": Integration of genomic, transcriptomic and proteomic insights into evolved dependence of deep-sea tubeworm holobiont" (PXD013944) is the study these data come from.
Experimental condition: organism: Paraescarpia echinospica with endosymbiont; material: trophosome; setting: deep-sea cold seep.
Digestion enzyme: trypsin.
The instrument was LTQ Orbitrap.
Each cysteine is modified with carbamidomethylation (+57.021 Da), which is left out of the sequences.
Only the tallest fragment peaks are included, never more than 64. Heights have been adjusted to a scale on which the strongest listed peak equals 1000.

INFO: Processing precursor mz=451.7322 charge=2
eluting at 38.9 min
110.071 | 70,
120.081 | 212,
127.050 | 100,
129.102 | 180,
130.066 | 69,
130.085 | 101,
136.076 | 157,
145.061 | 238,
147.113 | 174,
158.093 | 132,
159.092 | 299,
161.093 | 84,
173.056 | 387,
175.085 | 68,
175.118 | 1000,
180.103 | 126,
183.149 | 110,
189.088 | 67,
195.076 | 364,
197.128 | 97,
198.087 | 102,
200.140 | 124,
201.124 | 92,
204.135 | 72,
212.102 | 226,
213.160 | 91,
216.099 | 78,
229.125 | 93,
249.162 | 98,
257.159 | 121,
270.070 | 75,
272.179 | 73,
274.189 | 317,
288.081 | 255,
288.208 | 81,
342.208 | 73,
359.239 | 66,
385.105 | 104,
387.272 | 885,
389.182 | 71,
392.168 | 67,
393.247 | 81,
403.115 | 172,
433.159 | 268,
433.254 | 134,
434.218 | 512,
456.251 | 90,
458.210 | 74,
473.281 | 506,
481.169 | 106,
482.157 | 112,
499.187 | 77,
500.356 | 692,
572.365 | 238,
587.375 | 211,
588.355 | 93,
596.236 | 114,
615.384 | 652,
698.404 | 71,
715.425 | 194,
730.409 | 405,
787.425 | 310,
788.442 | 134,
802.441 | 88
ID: N(deam)GDDILVR
Estimated probability: 99%
Bonds covered: 7 of 7
Residues whose order the peaks leave open: none
Ion assignments:
- a(2), 145.061
- y(1)-NH3, 158.093
- b(2), 173.056
- y(1), 175.118
- int. LV, 213.160
- y(2)-NH3, 257.159
- b(3)-H2O, 270.070
- y(2), 274.189
- b(3), 288.081
- b(4)-H2O, 385.105
- y(3), 387.272
- b(4), 403.115
- y(4), 500.356
- y(5), 615.384
- y(6), 730.409
- y(7), 787.425